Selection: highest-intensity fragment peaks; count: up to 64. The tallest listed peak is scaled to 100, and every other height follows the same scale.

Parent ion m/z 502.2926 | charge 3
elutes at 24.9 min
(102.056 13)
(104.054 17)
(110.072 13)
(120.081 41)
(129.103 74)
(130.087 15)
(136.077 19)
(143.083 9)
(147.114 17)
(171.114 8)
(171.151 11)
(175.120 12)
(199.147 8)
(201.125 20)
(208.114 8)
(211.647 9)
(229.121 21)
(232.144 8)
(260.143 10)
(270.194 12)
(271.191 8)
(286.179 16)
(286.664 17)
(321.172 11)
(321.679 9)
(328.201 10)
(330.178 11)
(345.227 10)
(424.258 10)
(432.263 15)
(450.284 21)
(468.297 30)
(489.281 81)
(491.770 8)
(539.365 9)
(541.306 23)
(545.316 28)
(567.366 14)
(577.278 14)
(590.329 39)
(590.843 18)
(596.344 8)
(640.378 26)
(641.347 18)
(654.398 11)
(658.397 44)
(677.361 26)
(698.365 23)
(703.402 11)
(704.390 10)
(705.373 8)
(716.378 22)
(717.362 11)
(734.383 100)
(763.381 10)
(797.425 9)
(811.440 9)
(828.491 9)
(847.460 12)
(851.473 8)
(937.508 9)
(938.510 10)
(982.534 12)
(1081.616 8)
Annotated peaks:
734.38 y8
489.28 y5
658.40 b6
590.33 y6
545.32 b5
677.36 y7
640.38 b6-H2O
716.38 y8-H2O
201.13 SI internal
286.66 y6-H2O++
104.05 imm M
286.18 TLA internal
432.26 y4
847.46 y9
175.12 y1
717.36 y8-NH3
330.18 y7-H2O++
328.20 y3-NH3
345.23 y3
260.14 b2
171.11 LG internal
232.14 y2
Top candidate: MKTLAILGSTGSIGR
ID confidence: 98%
Modifications: none | Monoisotopic mass: 1503.8443 Da | Share of listed intensity explained: 47% | Cleavages seen: 11 of 14 | Protein's organism: Acididesulfobacillus acetoxydans | Order taken from the database: M1-K2, T3-A5
Apparently also in the isolation window: RLPTVSFEDKLAK, charge 3, m/z 501.96; its peaks: y1 147.11, b2 270.19, b4 468.30, b5 567.37, b6 654.40, y6 703.40, y8 937.51

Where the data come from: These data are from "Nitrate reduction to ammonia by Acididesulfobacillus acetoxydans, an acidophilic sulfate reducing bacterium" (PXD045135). Sampled organism(s): Acididesulfobacillus acetoxydans. Sample details: strain: DSM 29876; material: cells; medium: anoxic basal medium with glycerol and yeast extract; time: mid-exponential phase; treatment: sulfate as electron acceptor (20 mM sulfate). Digestion protease: trypsin. The mass spectrometer used was Orbitrap Exploris 480, with HCD as the fragmentation method.